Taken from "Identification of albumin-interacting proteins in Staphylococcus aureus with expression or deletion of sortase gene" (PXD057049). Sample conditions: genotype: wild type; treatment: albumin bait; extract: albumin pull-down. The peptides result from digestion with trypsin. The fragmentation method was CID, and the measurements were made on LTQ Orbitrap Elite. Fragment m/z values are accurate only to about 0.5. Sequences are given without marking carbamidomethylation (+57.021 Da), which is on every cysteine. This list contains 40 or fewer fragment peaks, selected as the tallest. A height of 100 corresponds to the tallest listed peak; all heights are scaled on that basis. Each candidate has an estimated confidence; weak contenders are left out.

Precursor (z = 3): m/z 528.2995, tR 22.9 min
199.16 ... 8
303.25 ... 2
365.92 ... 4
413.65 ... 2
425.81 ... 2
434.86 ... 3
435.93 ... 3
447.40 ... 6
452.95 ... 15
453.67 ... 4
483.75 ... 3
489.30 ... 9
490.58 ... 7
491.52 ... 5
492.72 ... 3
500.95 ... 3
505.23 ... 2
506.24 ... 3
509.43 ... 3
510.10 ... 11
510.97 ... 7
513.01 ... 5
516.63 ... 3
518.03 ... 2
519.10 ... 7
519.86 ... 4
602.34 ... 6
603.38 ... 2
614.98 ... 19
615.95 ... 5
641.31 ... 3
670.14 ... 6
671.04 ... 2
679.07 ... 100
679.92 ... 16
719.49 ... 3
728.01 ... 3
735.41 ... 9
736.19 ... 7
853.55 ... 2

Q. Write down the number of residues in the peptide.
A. Residues: 14.

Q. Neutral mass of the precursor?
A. 1581.877 Da, i.e. (m/z − 1.00728) × 3.

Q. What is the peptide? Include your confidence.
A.
  IIKGYYDKIGEVGK (near certain, 99%)

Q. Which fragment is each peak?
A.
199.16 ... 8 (a2)
303.25 ... 2 (y3)
365.92 ... 4 (unassigned)
413.65 ... 2 (unassigned)
425.81 ... 2 (unassigned)
434.86 ... 3 (unassigned)
435.93 ... 3 (unassigned)
447.40 ... 6 (unassigned)
452.95 ... 15 (y12^3+)
453.67 ... 4 (unassigned)
483.75 ... 3 (unassigned)
489.30 ... 9 (y5)
490.58 ... 7 (unassigned)
491.52 ... 5 (unassigned)
492.72 ... 3 (unassigned)
500.95 ... 3 (unassigned)
505.23 ... 2 (unassigned)
506.24 ... 3 (unassigned)
509.43 ... 3 (unassigned)
510.10 ... 11 (unassigned)
510.97 ... 7 (unassigned)
513.01 ... 5 (unassigned)
516.63 ... 3 (unassigned)
518.03 ... 2 (unassigned)
519.10 ... 7 (unassigned)
519.86 ... 4 (unassigned)
602.34 ... 6 (y6)
603.38 ... 2 (y6 M+1)
614.98 ... 19 (y11^2+)
615.95 ... 5 (unassigned)
641.31 ... 3 (unassigned)
670.14 ... 6 (unassigned)
671.04 ... 2 (unassigned)
679.07 ... 100 (y12^2+)
679.92 ... 16 (unassigned)
719.49 ... 3 (unassigned)
728.01 ... 3 (unassigned)
735.41 ... 9 (y13^2+)
736.19 ... 7 (unassigned)
853.55 ... 2 (b7)

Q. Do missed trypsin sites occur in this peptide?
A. Missed cleavages: 2; C-terminal to K3 and K8.

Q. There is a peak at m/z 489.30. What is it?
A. What appears at m/z 489.30 is y5, namely the last 5 residues (GEVGK), charge 1+.

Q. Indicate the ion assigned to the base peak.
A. The peak at m/z 679.07 is y12^2+: the last 12 residues (KGYYDKIGEVGK), charge 2+.

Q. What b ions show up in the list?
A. b7.